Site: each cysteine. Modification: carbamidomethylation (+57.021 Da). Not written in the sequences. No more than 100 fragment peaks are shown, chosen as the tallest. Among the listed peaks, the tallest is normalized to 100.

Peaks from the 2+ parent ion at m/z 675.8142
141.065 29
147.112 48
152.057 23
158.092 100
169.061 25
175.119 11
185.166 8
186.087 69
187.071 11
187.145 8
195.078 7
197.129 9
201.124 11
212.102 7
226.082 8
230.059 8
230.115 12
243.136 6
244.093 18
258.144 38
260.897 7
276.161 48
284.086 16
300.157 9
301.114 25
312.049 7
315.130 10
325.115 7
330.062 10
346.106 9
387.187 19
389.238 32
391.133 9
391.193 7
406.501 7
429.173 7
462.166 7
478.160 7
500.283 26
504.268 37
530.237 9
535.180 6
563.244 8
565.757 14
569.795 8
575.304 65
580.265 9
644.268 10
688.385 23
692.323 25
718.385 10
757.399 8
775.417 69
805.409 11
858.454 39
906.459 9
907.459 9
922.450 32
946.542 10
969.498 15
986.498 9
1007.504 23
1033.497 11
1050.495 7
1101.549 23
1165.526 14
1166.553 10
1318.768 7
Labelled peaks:
m/z 147.112: y1+ +K
m/z 389.238: y3+ +IE
m/z 504.268: y4+ +D
m/z 575.304: y5+ +A
m/z 688.385: y6+ +L
m/z 775.417: y7+ +S
m/z 922.450: y8+ +M(ox)
m/z 1165.526: y10+ +DQ
m/z 186.087: b2+ +NA
m/z 301.114: b3+ +D
m/z 429.173: b4+ +Q
m/z 258.144: y2-H2O+
m/z 757.399: y7-H2O+
m/z 858.454: y8-CH4SO+
m/z 1033.497: y9-NH3+
m/z 169.061: b2-NH3+
m/z 284.086: b3-NH3+
m/z 158.092: a2+
m/z 187.071: internal-AD
m/z 201.124: internal-SL
m/z 243.136: internal-IE
m/z 244.093: internal-DQ
m/z 300.157: internal-LAD
m/z 315.130: internal-ADQ
m/z 387.187: internal-SLAD
m/z 462.166: internal-ADQM(ox)
m/z 478.160: internal-DQM(ox)S
Possible identities:
1) NADQM(ox)SLADIEK (confident)
Modifications: oxidation on M5 | Formula: C54H91N15O23S | Mass error: +0.4 ppm | Explained intensity: 60% | Bonds covered: 9 of 11 | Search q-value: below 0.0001 | Protein match: Dihydrolipoyllysine-residue succinyltransferase component of 2-oxoglutarate dehydrogenase complex (sucB, Q1LLP8) | Protein positions: 300-311 | Taxon: Cupriavidus metallidurans | Order not shown by the fragments: N1-A2, I10-E11

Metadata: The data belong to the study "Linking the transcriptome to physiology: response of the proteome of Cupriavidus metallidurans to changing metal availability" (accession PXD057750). The sample was obtained from Cupriavidus metallidurans CH34. Ultrasonication, ultracentrifugation into soluble and membrane fractions, SP3 digestion with trypsin/Lys-C, C18 cleanup; 180 min nanoLC gradient, Orbitrap Exploris 480 with FAIMS, label-free. The sample: medium: Tris-buffered mineral salt medium with sodium gluconate. The protease here was trypsin. The mass spectrometer used was Orbitrap Exploris 480, with HCD as the fragmentation method.